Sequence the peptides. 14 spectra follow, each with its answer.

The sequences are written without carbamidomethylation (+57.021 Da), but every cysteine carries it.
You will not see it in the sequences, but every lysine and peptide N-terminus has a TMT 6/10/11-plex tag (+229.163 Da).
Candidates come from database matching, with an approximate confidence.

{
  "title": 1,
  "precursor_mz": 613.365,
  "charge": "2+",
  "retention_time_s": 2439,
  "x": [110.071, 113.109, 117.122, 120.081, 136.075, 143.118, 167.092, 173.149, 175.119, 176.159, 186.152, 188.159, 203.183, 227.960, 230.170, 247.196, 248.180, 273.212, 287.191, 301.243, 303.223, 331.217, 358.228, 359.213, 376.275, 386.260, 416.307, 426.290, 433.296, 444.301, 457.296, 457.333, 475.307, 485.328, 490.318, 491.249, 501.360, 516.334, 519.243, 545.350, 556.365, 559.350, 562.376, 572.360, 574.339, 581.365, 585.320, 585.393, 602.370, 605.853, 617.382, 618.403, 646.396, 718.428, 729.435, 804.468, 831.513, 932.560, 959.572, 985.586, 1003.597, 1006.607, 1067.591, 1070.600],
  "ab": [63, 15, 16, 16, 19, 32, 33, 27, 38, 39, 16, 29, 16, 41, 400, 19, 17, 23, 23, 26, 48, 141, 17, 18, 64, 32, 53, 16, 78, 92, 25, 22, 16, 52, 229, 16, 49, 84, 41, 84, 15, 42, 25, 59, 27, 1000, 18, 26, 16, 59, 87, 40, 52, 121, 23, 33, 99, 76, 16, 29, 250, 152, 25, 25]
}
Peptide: TLTTM[Oxidation]GK - very likely
Peak identities: precursor-CH4SO++ = 581.365; whole tag = 230.170; b1 = 331.217; y5-CH4SO = 718.428; y6-CH4SO = 831.513; b2 = 444.301; y4-CH4SO = 617.382; b3 = 545.350; y3-CH4SO = 516.334; y2 = 433.296; y1 = 376.275; a2 = 416.307; b4 = 646.396; a1 = 303.223; a4 = 618.403; b5-CH4SO = 729.435; b2-H2O = 426.290

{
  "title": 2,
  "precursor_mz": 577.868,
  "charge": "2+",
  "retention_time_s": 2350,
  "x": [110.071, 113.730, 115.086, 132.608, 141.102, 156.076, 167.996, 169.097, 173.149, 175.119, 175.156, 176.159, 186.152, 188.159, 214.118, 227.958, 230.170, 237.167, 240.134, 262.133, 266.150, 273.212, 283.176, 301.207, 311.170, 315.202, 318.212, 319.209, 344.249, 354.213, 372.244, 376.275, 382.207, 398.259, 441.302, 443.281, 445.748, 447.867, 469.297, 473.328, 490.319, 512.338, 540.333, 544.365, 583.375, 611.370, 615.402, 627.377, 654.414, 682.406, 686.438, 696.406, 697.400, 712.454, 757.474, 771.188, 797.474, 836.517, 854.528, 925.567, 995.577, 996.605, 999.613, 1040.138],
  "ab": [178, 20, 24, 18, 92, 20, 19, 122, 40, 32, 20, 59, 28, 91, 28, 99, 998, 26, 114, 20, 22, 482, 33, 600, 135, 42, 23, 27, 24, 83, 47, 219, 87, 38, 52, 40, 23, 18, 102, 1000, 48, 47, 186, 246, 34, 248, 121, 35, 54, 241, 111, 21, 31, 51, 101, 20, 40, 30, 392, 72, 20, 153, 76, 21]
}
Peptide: APAAAAPK - near certain
Peak identities: y2 = 473.328; whole tag = 230.170; b1 = 301.207; a1 = 273.212; y7 = 854.528; b5 = 611.370; y3 = 544.365; b6 = 682.406; y1 = 376.275; b4 = 540.333; internal PAAA = 311.170; internal PA = 169.097; y4 = 615.402; internal PAA = 240.134; y5 = 686.438; b3 = 469.297; y6 = 757.474; internal PA-CO = 141.102; internal PAAAA = 382.207; a6 = 654.414; a3 = 441.302; a4 = 512.338; b2 = 398.259; a5 = 583.375; internal AAA = 214.118

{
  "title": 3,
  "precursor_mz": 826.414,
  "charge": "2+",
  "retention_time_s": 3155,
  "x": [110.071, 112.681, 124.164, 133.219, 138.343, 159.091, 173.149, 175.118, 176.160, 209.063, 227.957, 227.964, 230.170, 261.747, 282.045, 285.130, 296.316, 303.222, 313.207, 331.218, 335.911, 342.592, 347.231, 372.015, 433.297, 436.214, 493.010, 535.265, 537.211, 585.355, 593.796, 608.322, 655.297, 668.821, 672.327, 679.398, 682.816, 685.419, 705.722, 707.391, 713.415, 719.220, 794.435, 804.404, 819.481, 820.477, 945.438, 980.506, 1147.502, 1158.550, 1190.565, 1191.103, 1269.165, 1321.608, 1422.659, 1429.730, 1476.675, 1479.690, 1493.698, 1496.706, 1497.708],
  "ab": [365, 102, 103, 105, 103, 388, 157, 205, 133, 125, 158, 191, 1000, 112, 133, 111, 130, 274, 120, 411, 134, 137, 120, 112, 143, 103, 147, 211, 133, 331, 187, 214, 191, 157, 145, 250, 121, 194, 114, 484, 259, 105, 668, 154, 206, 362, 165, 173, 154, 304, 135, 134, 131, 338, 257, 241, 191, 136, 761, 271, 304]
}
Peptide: TYGGVLCHSCLR - near certain
Peak identities: whole tag = 230.170; b5 = 707.391; b1 = 331.218; immonium H = 110.071; b6 = 820.477; y11 = 1321.608; y10 = 1158.550; a1 = 303.222; a5 = 679.398; b4 = 608.322; y4 = 535.265; y1 = 175.118; y5-NH3 = 655.297; b9-H2O++ = 593.796; b7 = 980.506; y7 = 945.438; y5 = 672.327; b10++ = 682.816

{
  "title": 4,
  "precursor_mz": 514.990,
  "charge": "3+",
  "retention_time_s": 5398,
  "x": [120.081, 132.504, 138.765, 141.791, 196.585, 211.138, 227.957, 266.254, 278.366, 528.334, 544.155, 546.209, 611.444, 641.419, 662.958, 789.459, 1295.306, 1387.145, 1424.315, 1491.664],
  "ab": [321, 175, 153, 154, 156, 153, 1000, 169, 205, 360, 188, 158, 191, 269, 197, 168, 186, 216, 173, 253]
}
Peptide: NLAIIFGPSIIR - very likely
Peak identities: b3 = 528.334; immonium F = 120.081; b4 = 641.419; y7 = 789.459

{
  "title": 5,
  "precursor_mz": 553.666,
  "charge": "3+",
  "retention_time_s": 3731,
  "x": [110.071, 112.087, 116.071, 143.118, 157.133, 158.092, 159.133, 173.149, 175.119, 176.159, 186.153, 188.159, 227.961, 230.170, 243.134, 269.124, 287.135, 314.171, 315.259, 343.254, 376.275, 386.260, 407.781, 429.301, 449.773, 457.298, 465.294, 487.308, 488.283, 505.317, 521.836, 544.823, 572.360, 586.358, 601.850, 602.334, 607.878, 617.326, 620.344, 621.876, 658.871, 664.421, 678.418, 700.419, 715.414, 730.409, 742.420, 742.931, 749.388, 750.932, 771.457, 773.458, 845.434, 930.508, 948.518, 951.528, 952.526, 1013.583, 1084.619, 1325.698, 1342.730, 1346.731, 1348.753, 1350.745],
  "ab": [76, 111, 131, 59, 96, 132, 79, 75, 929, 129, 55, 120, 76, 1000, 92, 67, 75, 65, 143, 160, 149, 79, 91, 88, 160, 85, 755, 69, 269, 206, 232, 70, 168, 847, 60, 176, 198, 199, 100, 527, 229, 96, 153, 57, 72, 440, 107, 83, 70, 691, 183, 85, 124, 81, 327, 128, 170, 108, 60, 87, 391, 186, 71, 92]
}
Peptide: LNKDIEALER - near certain
Peak identities: whole tag = 230.170; y1 = 175.119; b6++ = 586.358; b4++ = 465.294; b7++ = 621.876; y6 = 730.409; y4 = 488.283; b5++ = 521.836; y9++ = 658.871; y5 = 617.326; b1 = 343.254; b8++ = 678.418; a1 = 315.259; y1-NH3 = 158.092; y7 = 845.434; immonium R-NH3 = 112.087; internal IE = 243.134; b3++ = 407.781; a2 = 429.301; b2 = 457.298; y2-NH3 = 287.135; internal KDIE = 715.414; internal IEA = 314.171; y8++ = 601.850; internal NKDI = 700.419

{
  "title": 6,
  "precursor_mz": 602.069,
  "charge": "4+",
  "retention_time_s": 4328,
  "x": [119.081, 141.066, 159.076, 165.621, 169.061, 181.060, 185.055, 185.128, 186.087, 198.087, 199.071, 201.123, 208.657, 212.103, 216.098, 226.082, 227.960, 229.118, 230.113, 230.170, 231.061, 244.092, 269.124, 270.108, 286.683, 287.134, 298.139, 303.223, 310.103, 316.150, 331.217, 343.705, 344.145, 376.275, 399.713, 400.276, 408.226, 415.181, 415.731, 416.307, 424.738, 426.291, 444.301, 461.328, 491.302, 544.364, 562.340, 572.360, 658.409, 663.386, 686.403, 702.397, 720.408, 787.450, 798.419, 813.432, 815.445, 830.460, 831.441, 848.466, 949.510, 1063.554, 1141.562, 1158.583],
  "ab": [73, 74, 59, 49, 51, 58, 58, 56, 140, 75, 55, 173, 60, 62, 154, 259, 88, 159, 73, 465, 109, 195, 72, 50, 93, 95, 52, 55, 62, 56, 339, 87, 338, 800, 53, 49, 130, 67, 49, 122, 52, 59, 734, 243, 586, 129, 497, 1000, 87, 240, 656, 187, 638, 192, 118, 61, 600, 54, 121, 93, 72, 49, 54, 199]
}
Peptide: TLQNELDDLANTQGTADK - near certain
Peak identities: b3 = 572.360; y1 = 376.275; b2 = 444.301; b4 = 686.403; y5 = 720.408; b5 = 815.445; y2 = 491.302; y3 = 562.340; whole tag = 230.170; b1 = 331.217; internal LDD = 344.145; internal NE-H2O = 226.082; y4 = 663.386; b8 = 1158.583; internal NE = 244.092; a5 = 787.450; y5-H2O = 702.397; internal LD-CO = 201.123; internal LD = 229.118; internal NT = 216.098; internal AN = 186.087; a3 = 544.364; a2 = 416.307; y6-NH3 = 831.441; b5-NH3 = 798.419; internal DD = 231.061; internal ANT = 287.134; y6 = 848.466; a4 = 658.409; internal NT-H2O = 198.087; internal GT-H2O = 141.066; internal TQ = 230.113; y7 = 949.510; internal ANT-H2O = 269.124; internal DDLA = 415.181; internal TQ-H2O = 212.103; b2-H2O = 426.291; internal GT = 159.076; internal LA = 185.128; a1 = 303.223; b8-NH3 = 1141.562; y6-H2O = 830.460; y6++ = 424.738; y6-H2O++ = 415.731; y8 = 1063.554

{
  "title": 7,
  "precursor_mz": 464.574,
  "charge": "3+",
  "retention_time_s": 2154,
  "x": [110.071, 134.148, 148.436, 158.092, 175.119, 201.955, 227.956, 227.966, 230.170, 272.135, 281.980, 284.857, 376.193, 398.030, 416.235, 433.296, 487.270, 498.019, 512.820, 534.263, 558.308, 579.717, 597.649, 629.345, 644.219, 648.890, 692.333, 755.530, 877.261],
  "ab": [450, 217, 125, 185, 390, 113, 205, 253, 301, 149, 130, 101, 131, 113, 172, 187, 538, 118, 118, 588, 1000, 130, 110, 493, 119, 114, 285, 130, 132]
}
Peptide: DAAAAASASASNR - near certain
Peak identities: b4 = 558.308; y5 = 534.263; b3 = 487.270; b5 = 629.345; y1 = 175.119; whole tag = 230.170; y7 = 692.333; y1-NH3 = 158.092; b2 = 416.235; y2-NH3 = 272.135; y3 = 376.193

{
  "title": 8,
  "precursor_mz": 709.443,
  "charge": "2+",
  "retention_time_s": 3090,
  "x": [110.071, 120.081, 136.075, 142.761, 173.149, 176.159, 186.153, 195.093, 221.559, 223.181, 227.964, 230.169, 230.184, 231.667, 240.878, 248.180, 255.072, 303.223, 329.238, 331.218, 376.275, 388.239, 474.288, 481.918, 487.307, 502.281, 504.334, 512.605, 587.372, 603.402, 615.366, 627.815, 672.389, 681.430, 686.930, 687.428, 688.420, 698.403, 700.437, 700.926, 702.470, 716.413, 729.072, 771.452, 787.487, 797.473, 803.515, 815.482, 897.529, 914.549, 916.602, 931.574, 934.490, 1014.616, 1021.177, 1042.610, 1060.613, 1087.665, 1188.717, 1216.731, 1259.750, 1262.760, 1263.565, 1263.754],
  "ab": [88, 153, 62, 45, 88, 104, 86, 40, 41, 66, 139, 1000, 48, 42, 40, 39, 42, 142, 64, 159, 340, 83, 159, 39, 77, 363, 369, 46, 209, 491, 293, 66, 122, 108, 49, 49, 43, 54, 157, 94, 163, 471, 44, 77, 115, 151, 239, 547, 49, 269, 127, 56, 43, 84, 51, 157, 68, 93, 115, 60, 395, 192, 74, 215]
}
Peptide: TGNLTVVQK - near certain
Peak identities: whole tag = 230.169; b6 = 815.482; y3 = 603.402; b5 = 716.413; y2 = 504.334; b3 = 502.281; y1 = 376.275; b4 = 615.366; b7 = 914.549; y5 = 803.515; a4 = 587.372; y4 = 702.470; b1 = 331.218; a3 = 474.288; precursor-H2O++ = 700.437; b8 = 1042.610; b6-H2O = 797.473; a1 = 303.223; y6 = 916.602; a6 = 787.487; precursor-NH3++ = 700.926; y8 = 1087.665; a8 = 1014.616; b2 = 388.239; y2-NH3 = 487.307; b5-H2O = 698.403; b7-NH3 = 897.529; a5 = 688.420

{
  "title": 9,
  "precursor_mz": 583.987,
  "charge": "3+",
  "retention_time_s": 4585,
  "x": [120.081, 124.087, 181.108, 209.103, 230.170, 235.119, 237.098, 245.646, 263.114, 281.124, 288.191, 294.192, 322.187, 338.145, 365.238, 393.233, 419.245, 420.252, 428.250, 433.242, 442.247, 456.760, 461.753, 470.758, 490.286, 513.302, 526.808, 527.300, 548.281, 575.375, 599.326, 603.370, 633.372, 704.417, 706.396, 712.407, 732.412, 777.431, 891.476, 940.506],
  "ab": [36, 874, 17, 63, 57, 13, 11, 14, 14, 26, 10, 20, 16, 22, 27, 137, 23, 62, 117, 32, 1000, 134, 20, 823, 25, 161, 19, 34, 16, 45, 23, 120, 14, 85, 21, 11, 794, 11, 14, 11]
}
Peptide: VFTEANFLSSHLR - very likely
Peak identities: whole tag = 230.170; immonium F = 120.081; y5 = 599.326; b4 = 706.396; b6 = 891.476; b5 = 777.431; y6 = 712.407

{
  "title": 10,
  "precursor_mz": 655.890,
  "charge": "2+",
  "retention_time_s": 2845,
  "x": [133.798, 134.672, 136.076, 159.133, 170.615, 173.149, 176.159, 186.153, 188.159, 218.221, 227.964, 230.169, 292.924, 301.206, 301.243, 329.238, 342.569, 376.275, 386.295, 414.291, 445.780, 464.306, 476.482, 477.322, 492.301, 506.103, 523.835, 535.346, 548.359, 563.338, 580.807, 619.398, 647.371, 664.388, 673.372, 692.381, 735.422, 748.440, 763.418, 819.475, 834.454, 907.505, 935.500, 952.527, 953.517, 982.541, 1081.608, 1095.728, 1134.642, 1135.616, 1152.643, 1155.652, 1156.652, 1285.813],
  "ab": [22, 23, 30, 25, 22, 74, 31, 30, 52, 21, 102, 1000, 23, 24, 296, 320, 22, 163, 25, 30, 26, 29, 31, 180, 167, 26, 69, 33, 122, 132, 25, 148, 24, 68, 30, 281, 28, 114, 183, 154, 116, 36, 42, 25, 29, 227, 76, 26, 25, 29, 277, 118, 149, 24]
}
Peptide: VYAEAATK - near certain
Peak identities: whole tag = 230.169; b1 = 329.238; a1 = 301.243; b4 = 692.381; y7 = 982.541; b5 = 763.418; y2 = 477.322; b2 = 492.301; y1 = 376.275; y6 = 819.475; y4 = 619.398; b3 = 563.338; y3 = 548.359; b6 = 834.454; y5 = 748.440; a4 = 664.388; b7 = 935.500; a7 = 907.505; a3 = 535.346; immonium Y = 136.076; a2 = 464.306; a5 = 735.422; precursor-NH3++ = 647.371

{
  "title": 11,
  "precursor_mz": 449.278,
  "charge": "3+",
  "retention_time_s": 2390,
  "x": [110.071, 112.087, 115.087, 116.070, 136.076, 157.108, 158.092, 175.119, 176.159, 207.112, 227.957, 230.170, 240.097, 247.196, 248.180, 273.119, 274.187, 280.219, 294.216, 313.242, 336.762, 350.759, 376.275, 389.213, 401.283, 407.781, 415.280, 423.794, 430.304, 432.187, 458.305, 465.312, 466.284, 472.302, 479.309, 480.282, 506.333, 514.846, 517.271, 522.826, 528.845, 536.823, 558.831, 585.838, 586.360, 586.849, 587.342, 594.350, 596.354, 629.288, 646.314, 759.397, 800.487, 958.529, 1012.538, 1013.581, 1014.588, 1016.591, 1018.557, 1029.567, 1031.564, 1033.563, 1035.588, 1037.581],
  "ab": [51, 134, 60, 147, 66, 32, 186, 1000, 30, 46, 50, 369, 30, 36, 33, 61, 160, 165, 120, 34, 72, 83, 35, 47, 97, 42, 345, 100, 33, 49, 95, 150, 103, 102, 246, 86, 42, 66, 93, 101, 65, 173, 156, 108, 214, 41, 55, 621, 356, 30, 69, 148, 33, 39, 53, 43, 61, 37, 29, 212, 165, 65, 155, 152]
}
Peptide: KLEQVDR - near certain
Peak identities: y1 = 175.119; whole tag = 230.170; b3++ = 415.280; b4++ = 479.309; b6++ = 586.360; y1-NH3 = 158.092; y6 = 759.397; immonium R-NH3 = 112.087; b1++ = 294.216; y4 = 517.271; b2++ = 350.759; y5 = 646.314; b5++ = 528.845; y2-NH3 = 273.119; y3 = 389.213; y1-H2O = 157.108; y5-NH3 = 629.288

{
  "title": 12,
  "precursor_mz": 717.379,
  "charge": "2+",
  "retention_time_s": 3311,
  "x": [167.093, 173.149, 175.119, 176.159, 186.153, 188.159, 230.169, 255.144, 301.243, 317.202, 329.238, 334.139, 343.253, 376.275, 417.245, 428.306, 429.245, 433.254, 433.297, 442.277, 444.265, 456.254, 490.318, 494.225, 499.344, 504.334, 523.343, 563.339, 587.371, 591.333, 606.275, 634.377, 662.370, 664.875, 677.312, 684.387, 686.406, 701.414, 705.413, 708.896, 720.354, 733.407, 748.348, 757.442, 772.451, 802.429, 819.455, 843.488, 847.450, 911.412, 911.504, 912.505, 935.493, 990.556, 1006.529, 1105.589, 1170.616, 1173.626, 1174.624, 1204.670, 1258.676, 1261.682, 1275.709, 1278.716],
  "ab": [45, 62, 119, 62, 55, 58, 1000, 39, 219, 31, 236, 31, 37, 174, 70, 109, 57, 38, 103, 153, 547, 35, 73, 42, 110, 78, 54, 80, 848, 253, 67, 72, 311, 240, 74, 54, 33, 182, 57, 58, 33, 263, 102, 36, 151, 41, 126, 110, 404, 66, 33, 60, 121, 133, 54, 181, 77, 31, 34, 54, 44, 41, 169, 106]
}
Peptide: SCEAAYFK - very likely
Peak identities: whole tag = 230.169; y1 = 376.275; b5 = 748.348; b4 = 677.312; b3 = 606.275; b6 = 911.412; y2 = 523.343; y4 = 757.442; a5 = 720.354; y3 = 686.406; b1 = 317.202

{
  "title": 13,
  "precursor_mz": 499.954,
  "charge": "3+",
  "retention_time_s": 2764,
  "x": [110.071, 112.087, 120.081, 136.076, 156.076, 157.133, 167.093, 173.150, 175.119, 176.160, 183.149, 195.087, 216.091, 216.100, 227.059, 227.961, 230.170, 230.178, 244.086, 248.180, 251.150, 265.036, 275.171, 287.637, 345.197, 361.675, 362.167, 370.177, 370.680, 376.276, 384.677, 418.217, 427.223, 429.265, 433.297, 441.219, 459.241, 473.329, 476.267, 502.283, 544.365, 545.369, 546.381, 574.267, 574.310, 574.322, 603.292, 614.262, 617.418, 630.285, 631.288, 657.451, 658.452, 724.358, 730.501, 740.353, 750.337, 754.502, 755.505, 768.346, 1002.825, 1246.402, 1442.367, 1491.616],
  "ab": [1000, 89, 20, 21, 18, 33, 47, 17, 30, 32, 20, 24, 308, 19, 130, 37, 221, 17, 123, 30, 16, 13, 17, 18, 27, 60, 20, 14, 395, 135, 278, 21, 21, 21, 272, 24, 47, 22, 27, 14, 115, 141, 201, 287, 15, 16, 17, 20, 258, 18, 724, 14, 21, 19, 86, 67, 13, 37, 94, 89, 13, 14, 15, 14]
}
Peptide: DNDGHLALGK - near certain
Peak identities: immonium H = 110.071; b4 = 631.288; b3 = 574.267; b5++ = 384.677; y2 = 433.297; y4 = 617.418; whole tag = 230.170; y3 = 546.381; y1 = 376.276; b5 = 768.346; y5 = 730.501; a5 = 740.353; b2 = 459.241; internal GH-CO = 167.093; b1 = 345.197; b6++ = 441.219; internal GH = 195.087; b4-NH3 = 614.262; a4 = 603.292; internal HL = 251.150; b5-H2O = 750.337

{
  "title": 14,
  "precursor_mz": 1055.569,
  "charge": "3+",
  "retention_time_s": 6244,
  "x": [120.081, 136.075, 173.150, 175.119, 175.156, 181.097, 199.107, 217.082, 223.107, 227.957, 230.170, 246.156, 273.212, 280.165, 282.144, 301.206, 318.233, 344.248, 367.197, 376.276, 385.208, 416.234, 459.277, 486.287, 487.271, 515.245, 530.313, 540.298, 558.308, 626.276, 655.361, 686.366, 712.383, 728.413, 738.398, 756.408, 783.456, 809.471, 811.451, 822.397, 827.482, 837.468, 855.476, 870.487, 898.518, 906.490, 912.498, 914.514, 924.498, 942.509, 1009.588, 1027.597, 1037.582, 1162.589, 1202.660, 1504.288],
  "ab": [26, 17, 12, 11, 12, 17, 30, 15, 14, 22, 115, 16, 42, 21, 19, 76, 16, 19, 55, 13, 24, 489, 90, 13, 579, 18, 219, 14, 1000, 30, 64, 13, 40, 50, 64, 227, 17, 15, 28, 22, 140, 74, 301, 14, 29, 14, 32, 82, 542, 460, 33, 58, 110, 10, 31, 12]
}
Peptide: AEQQLAYEGLKDQVLSWLASTEAR - very likely
Peak identities: b3 = 558.308; a3 = 530.313; whole tag = 230.170; b1 = 301.206; a1 = 273.212; y5++ = 282.144; immonium Y = 136.075; y2 = 246.156; b6 = 870.487; b3-H2O = 540.298; b4 = 686.366; y1 = 175.119; b8 = 1162.589

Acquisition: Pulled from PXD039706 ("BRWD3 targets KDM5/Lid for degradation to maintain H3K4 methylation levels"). The specimen is from Drosophila melanogaster. Digest: trypsin. The instrument in this experiment was Orbitrap Fusion; ions were fragmented by HCD.